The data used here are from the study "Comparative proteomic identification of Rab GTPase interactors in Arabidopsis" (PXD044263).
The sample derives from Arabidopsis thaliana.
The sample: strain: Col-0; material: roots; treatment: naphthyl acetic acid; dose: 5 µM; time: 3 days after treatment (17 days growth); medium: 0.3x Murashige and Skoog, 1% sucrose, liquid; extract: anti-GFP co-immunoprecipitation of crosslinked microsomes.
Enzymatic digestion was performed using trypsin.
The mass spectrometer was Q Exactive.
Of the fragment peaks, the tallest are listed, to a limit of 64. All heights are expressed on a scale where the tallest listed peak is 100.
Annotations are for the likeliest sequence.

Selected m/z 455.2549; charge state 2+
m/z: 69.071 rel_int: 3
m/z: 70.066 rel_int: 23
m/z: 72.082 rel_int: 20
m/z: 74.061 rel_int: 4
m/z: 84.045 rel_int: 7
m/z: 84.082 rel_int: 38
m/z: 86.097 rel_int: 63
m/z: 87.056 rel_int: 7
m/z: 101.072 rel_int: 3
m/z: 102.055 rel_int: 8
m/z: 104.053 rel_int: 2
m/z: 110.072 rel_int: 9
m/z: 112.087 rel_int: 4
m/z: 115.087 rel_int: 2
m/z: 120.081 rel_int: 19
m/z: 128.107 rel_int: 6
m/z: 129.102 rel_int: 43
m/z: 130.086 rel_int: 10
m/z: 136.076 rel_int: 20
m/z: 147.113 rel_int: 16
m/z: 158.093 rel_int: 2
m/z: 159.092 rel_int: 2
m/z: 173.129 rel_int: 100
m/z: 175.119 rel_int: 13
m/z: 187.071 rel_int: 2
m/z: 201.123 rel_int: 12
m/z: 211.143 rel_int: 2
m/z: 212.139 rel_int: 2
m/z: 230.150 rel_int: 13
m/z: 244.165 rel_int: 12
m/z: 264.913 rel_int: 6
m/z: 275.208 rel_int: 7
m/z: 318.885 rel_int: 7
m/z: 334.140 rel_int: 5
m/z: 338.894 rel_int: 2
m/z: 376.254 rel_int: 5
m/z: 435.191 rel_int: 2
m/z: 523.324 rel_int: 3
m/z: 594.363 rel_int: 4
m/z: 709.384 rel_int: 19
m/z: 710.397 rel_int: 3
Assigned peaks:
147.11  y1 +K
275.21  y2 +K
376.25  y3 +T
523.32  y4 +F
594.36  y5 +A
709.38  y6 +D
201.12  b2 +SI
129.10  y1-18
130.09  y1-17
173.13  a2
187.07  int(DA)
212.14  int(TK-18)
230.15  int(TK)
334.14  int(DAF)
74.06  imm. T
84.08  imm. K-17
86.10  imm. L/I
120.08  imm. F
Shortlist: {"SIDAFTKK": "very strong"}
PTMs: none
Chemical formula: C41H68N10O13
Precursor error: -1.6 ppm
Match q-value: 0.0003
Observed mass: 908.495 Da
Residues whose order the peaks leave open: S1-I2